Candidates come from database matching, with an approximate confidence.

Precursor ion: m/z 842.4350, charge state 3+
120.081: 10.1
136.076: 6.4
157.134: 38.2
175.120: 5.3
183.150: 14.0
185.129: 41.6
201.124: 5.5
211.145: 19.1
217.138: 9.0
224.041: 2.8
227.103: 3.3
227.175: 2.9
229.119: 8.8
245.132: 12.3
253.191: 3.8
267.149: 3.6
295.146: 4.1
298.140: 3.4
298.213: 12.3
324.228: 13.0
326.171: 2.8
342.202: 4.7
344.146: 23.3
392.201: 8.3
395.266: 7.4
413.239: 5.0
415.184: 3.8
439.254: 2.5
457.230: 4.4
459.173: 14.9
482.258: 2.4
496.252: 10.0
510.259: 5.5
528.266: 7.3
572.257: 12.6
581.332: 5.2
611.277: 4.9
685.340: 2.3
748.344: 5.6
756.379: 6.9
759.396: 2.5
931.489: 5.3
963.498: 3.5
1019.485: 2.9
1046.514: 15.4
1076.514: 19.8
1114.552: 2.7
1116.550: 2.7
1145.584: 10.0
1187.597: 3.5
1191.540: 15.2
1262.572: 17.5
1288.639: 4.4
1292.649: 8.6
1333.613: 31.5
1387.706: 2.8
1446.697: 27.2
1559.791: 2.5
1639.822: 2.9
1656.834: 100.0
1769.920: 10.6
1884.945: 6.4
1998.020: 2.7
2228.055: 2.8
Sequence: ALLDDLDIPIIAAN[Deamidated]GGTIHDTGYR
Estimated confidence: 0.99
Formula: C111H177N29O38; Intensity explained: 78%; Bond coverage: 18 of 23; Protein match: 5-amino-6-(5-phospho-D-ribitylamino)uracil phosphatase YwtE (ywtE, P96741); Location: 50-73; Organism: Bacillus subtilis; Precursor neutral mass: 2524.283 Da
Ion assignments: y(16) (1656.834) | b(2) (185.129) | a(2) (157.134) | y(13) (1333.613) | y(14) (1446.697) | internal LDD (344.146) | y(10) (1076.514) | internal IP (211.145) | y(12) (1262.572) | y(11) (1191.540) | internal DDLD (459.173) | internal IP-CO (183.150) | internal IPI (324.228) | b(3) (298.213) | y(17) (1769.920) | y(4) (496.252) | internal LD (229.119) | internal PIIA (395.266) | b(5) (528.266) | b(7) (756.379) | immonium Y (136.076) | y(18) (1884.945) | y(6) (748.344) | b(5)-H2O (510.259) | internal LD-CO (201.124) | y(1) (175.120) | internal PIIAAN[Deamidated] (581.332) | b(4) (413.239) | y(5) (611.277) | internal LLD (342.202) | internal LLDD (457.230) | y(9) (1019.485) | y(16)-NH3 (1639.822) | internal LL (227.175) | internal DIP (326.171) | y(21)++ (1114.552) | y(19) (1998.020) | internal LDIP (439.254) | y(15) (1559.791)

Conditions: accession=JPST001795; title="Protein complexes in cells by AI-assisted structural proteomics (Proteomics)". Sample species: Bacillus subtilis subsp. subtilis str. 168. The sample: strain: 168. Protease used: trypsin. Recorded on Q Exactive.